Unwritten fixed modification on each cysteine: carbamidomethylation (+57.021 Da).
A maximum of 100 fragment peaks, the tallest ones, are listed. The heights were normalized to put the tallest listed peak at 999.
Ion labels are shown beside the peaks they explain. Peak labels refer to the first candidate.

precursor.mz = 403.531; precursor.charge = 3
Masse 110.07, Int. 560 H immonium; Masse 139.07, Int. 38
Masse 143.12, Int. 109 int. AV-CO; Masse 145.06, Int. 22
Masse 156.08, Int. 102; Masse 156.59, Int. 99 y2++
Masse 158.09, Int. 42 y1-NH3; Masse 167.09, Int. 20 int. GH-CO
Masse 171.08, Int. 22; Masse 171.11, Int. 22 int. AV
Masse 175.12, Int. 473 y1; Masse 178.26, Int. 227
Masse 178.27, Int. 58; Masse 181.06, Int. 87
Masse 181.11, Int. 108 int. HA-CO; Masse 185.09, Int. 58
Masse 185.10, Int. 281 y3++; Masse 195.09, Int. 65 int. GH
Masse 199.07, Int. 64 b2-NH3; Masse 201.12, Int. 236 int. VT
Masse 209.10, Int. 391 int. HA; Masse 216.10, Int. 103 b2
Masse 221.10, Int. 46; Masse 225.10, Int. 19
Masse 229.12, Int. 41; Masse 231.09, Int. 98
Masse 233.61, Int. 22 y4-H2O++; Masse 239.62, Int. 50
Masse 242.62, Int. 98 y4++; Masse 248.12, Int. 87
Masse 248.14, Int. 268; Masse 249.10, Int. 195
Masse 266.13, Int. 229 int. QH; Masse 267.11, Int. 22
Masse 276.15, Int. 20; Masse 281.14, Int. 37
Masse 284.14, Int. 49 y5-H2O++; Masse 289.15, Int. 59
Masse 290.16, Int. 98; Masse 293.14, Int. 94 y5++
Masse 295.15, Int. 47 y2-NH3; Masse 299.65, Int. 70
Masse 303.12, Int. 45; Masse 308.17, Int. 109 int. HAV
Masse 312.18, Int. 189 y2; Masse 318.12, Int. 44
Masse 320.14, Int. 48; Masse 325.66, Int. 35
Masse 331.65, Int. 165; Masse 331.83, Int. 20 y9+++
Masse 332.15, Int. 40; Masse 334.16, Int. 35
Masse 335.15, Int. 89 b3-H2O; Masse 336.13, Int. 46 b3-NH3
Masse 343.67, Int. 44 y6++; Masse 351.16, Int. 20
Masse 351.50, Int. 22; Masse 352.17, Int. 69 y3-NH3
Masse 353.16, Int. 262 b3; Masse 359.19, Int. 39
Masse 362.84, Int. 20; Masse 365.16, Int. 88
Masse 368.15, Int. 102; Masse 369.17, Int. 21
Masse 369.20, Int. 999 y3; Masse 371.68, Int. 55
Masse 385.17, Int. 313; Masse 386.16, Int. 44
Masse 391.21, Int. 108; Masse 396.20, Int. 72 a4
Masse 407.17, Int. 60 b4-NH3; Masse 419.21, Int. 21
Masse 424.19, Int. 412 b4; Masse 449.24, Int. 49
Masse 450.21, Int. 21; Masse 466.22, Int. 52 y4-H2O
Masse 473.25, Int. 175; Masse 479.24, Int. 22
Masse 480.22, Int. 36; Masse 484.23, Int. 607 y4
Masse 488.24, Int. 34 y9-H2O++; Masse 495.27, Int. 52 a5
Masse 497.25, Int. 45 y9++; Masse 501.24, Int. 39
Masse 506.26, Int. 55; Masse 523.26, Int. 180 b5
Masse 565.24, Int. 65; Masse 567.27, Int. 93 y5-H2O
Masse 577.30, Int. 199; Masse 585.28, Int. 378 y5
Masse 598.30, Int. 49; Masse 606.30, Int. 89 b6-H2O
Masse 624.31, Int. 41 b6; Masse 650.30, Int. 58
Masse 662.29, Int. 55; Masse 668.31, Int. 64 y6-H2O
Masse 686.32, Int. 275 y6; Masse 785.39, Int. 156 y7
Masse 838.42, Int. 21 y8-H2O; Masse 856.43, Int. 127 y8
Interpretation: SQHAVTTDGHR
Confidence: 99%
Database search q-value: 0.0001 | Protein: Porphobilinogen deaminase (hemC, Q2K3D6) | Taxon: Rhizobium etli

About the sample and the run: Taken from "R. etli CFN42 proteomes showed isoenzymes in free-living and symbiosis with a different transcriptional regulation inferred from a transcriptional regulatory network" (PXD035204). Organism: Rhizobium etli CFN 42. The sample: strain: CFN42; material: free-living cells; setting: free-living culture; time: 6 h growth; medium: minimal medium with ammonium chloride and succinate. The proteins had been digested by trypsin. Acquisition details: instrument LTQ, fragmentation HCD.